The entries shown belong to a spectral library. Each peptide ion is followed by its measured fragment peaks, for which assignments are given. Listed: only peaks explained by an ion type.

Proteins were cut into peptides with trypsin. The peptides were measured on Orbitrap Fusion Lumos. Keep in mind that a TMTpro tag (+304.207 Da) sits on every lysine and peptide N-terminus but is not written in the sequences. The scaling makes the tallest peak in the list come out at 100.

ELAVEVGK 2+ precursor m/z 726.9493
> 305.214: 85 = cleaved tag
> 434.257: 65 = b1
> 451.320: 93 = y1
> 508.343: 67 = y2
> 547.345: 48 = b2
> 607.411: 53 = y3
> 618.381: 83 = b3
> 717.439: 100 = b4
> 736.451: 45 = y4
> 846.495: 83 = b5
> 906.562: 30 = y6
> 945.561: 32 = b6
Certainty: confident, 99%